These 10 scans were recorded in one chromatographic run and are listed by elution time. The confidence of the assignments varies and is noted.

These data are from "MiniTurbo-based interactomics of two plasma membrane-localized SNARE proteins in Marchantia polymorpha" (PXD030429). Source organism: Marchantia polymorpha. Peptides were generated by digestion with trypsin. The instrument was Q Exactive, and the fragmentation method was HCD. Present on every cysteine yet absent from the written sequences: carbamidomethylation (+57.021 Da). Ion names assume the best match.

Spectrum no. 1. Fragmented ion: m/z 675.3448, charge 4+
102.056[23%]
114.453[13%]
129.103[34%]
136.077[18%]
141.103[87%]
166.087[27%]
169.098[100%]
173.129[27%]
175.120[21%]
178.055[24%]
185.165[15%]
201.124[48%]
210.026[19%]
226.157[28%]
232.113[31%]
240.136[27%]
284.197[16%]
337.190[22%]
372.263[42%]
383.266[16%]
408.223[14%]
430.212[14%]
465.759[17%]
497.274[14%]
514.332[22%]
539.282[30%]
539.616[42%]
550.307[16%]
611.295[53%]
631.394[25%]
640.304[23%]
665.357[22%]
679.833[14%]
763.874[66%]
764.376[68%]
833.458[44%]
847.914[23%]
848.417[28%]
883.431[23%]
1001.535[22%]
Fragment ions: Imm-E 102.056, y1-H2O 129.103, a2 141.103, b2 169.098, int PK 226.157, int AAP 240.136, b4 337.190, y3 372.263, b9-H2O++ 408.223, b10++ 465.759, int PKEAA 497.274, y5 514.332, y13++ 679.833, y15++ 763.874, y15++ iso1 764.376, b9 833.458, y17++ 847.914, y17++ iso1 848.417, y18++ 883.431, b11 1001.535
Leading candidate: APPAPKEAAPAPAPAAADDDEEVAAPKK via the M+3 peak
Match confidence: very likely, 90%
Not ruled out: -

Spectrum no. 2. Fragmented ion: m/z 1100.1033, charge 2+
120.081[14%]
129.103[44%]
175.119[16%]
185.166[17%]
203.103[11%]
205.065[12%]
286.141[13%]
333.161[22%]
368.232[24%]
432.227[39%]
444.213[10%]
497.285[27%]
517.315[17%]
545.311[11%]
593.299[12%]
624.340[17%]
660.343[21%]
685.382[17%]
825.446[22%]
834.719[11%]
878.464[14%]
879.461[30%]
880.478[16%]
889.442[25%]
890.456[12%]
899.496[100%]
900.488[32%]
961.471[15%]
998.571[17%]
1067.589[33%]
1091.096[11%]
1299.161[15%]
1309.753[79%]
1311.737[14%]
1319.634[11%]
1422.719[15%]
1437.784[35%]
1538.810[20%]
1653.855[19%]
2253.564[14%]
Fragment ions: y1 175.119, b2 205.065, int VGE 286.141, b3 333.161, b4-CH4SO 368.232, b4 432.227, y5 517.315, b5 545.311, b6 660.343, b9-CH4SO 825.446, b9 889.442, y9 899.496, y10 998.571, precursor-NH3++ 1091.096, y13 1309.753, y15 1437.784, y17 1653.855
Leading candidate: GM[Oxidation]KVIDTGAPLTVPVGEATLGR via the M+1 peak
Match confidence: near certain, 99%
Not ruled out: -
From protein: ATP synthase subunit beta, chloroplastic (atpB, P06284) | Species: Marchantia polymorpha

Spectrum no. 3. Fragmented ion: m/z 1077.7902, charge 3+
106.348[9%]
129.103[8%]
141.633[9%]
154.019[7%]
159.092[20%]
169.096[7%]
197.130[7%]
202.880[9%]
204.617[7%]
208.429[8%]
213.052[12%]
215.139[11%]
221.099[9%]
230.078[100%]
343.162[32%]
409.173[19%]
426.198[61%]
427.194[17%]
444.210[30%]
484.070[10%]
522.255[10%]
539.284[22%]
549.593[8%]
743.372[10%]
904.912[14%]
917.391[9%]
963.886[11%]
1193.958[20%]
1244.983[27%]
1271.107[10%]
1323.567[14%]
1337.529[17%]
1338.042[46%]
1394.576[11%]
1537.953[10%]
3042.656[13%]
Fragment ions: Imm-W 159.092, int LT-H2O 197.130, b2-NH3 213.052, int LT 215.139, b2 230.078, b3 343.162, b4-H2O 426.198, b4 444.210, b5-H2O 539.284, b6 743.372, y22++ 1193.958, y24++ 1337.529, y24++ iso1 1338.042
Leading candidate: DNLTLWTSDMQEDAGDDTKEAKTEDAEDS via the M+1 peak
Match confidence: very likely, 90%
Not ruled out: -
From protein: 14-3-3 domain-containing protein (AXG93_1130s1190, A0A176VJA6) | Species: Marchantia polymorpha

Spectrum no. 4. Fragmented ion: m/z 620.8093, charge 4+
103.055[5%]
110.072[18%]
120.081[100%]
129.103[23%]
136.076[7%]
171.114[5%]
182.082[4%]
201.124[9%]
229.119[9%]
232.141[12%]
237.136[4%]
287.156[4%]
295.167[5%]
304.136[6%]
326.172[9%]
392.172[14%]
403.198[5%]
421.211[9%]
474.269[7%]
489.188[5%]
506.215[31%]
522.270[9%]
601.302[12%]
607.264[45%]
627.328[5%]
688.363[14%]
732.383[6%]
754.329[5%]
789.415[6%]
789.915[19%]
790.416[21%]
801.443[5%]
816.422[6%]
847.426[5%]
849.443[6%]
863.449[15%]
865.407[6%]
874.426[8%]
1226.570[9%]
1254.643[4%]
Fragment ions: Imm-H 110.072, Imm-F 120.081, Imm-Y 136.076, int IG 171.114, int VE-CO 201.124, int VE 229.119, y2 232.141, int VH 237.136, y5++ 304.136, int PLD 326.172, y3 392.172, b3-H2O 403.198, b3 421.211, y4-NH3 489.188, y4 506.215, b5-H2O 601.302, y5 607.264, b11++ 627.328, y6 754.329, b7 789.415, b14++ 789.915, b14++ iso1 790.416, b15++ 863.449, y15-H2O++ 865.407, y15++ 874.426, y10 1226.570
Leading candidate: KYEPTIGVEVHPLDFFTNCGR via the M+1 peak
Match confidence: near certain, 99%
Not ruled out: -
From protein: GTP-binding nuclear protein (MARPO_0055s0058, A0A2R6WVA3) | Species: Marchantia polymorpha

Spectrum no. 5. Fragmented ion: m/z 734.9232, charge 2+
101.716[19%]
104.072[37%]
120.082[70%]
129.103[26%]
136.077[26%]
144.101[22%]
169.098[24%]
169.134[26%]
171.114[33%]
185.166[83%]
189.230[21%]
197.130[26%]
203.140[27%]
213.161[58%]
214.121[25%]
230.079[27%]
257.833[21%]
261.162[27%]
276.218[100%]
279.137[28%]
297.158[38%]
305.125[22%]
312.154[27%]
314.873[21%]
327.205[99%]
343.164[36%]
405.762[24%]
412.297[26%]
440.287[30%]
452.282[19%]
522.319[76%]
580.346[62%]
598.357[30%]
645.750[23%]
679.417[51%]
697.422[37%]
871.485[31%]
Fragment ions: a2 185.166, y2 203.140, b2 213.161, int GDG 230.079, b3 327.205, int GDGI 343.164, b4 440.287, b6-H2O 580.346, b6 598.357, b7-H2O 679.417, b7 697.422, y9 871.485
Leading candidate: IVNIGTVLQVGDGIA
Match confidence: very likely, 90%
Not ruled out: -
Error: +1.5 ppm | From protein: ATP synthase subunit alpha, chloroplastic (atpA, P06283) | Species: Marchantia polymorpha | Cleavage: one end was not made by the enzyme

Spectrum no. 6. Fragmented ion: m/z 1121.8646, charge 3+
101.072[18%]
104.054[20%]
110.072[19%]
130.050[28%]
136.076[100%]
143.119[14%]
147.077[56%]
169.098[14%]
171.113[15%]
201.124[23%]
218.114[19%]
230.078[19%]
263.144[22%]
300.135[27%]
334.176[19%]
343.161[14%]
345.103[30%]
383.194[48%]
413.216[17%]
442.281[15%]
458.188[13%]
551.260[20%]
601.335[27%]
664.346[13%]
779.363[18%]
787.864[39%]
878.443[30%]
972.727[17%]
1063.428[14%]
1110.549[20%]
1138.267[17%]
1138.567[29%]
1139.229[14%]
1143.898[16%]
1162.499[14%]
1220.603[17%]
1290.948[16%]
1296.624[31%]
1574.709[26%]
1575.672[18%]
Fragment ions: Imm-Q 101.072, Imm-M 104.054, Imm-H 110.072, y1-NH3 130.050, Imm-Y 136.076, a2 143.119, y1 147.077, int PA 169.098, b2 171.113, y2 218.114, int PW[Oxidation] 300.135, b3 334.176, int PAVD 383.194, b4-H2O 413.216, b6 601.335, y13++ 787.864, y9 1063.428, b11-H2O 1110.549, y10 1162.499, y13 1574.709
Leading candidate: GIYPAVDPLDSTSTMLQPW[Oxidation]IVGEEHYETAQ
Match confidence: likely, 70%
Not ruled out: GIYPAVDPLDSTSTM[Oxidation]LQPWIVGEEHYETAQ (long shot, 10%); GIYPAVDPLDSTSTMLQP[Oxidation]WIVGEEHYETAQ (long shot, 5%)
From protein: ATP synthase subunit beta, chloroplastic (atpB, P06284) | Species: Marchantia polymorpha

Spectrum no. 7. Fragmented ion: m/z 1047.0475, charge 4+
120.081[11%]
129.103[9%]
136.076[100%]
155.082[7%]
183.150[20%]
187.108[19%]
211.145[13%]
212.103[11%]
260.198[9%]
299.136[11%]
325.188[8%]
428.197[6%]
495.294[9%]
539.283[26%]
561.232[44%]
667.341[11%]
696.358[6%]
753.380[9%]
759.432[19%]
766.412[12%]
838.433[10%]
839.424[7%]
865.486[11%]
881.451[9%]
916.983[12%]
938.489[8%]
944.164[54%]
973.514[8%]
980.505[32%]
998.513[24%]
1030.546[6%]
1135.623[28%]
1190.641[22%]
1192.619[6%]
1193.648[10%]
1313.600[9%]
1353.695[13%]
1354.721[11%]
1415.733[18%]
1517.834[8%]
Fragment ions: Imm-F 120.081, y1-H2O 129.103, Imm-Y 136.076, int GP 155.082, int PL-CO 183.150, int PL 211.145, int GGP 212.103, y2 260.198, int PGGS 299.136, int PLN 325.188, b6 495.294, int PGGSFD 561.232, b8 667.341, y13++ 759.432, b9 766.412, b10 865.486, y15++ 881.451, y16++ 916.983, y26+++ 944.164, y17++ 973.514, b11 980.505, y27+++ 998.513, y18++ 1030.546, y20++ 1135.623, b13 1190.641, b14 1353.695, y26++ 1415.733, y13 1517.834
Leading candidate: VAGGPLGDVVDPIYPGGSFDPLNLAEDPDTFAELKVKELK via the M+2 peak
Match confidence: very likely, 90%
Not ruled out: -

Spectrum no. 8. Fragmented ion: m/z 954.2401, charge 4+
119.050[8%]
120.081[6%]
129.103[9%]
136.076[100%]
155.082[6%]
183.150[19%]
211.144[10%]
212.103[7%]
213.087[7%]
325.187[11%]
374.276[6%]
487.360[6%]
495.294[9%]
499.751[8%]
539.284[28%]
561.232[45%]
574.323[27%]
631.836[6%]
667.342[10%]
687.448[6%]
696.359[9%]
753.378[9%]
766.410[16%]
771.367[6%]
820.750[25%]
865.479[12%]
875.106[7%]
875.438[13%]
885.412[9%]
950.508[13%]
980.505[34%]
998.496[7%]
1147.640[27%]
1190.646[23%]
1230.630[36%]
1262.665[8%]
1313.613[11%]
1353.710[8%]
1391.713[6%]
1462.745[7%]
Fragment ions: Imm-F 120.081, y1-H2O 129.103, Imm-Y 136.076, int GP 155.082, int PL-CO 183.150, int PL 211.144, int GGP 212.103, int DP 213.087, int PLN 325.187, y3 374.276, y4 487.360, b6 495.294, int PGGSFD 561.232, y10++ 574.323, y11++ 631.836, b8 667.342, y6 687.448, y12++ 696.359, b9 766.410, y23+++ 820.750, b10 865.479, y24+++ 875.106, y24+++ iso1 875.438, y17++ 950.508, b11 980.505, y10 1147.640, b13 1190.646, y23++ 1230.630, y11 1262.665, b14 1353.710, y12 1391.713, y13 1462.745
Leading candidate: VAGGPLGDVVDPIYPGGSFDPLNLAEDPDTFAELKVK via the M+1 peak
Match confidence: very likely, 90%
Not ruled out: -

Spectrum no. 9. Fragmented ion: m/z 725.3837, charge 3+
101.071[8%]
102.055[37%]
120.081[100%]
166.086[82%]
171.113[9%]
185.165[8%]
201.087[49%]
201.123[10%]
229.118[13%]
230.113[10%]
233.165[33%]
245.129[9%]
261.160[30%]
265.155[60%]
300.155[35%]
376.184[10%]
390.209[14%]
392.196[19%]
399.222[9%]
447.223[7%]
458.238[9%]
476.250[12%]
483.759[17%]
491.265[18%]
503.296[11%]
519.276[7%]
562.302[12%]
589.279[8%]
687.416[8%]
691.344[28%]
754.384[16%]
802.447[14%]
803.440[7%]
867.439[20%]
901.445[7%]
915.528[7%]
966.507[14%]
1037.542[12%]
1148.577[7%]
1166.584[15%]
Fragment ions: Imm-Q 101.071, Imm-E 102.055, Imm-F 120.081, int IDA 300.155, int FLD 376.184, y3 390.209, int PSTI 399.222, y4 503.296, y6 687.416, b7 754.384, y7 802.447, b8 901.445, y8 915.528
Leading candidate: HFAPSTIFLDEIDAIISQR via the M+1 peak
Match confidence: very likely, 90%
Not ruled out: -
From protein: AAA+ ATPase domain-containing protein (Mp_3g06170, A0AAF6AXX9) | Species: Marchantia polymorpha

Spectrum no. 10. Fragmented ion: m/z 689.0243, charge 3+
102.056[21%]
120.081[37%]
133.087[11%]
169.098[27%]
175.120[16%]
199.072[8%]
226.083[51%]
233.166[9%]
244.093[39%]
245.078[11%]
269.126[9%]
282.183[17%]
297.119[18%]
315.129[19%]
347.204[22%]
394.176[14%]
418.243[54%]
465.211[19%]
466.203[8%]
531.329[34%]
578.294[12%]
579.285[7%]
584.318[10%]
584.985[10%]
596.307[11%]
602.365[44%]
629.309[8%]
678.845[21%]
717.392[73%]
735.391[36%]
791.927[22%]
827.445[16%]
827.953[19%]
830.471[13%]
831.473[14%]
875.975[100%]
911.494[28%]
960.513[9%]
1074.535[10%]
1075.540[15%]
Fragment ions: a1 102.056, Imm-F 120.081, int AP 169.098, y1 175.120, b2-H2O 226.083, b2 244.093, int PAI 282.183, b3-H2O 297.119, b3 315.129, y3 347.204, b4-H2O 394.176, y4 418.243, b5-H2O 465.211, y5 531.329, b6-H2O 578.294, b6-NH3 579.285, y16+++ 584.318, b6 596.307, y6 602.365, y12++ 678.845, y7 717.392, y13++ 735.391, y14++ 791.927, y15++ 827.445, y15++ iso1 827.953, y8 830.471, y16++ 875.975, y17++ 911.494
Leading candidate: ENAPAIIFIDEIDAIATAR, carrying a sodium ion in place of a proton (+21.982 Da) at an undetermined site
Match confidence: very likely, 90%
Not ruled out: -
From protein: 26S proteasome regulatory subunit 6B homolog (AXG93_3310s1180, A0A176W110) | Species: Marchantia polymorpha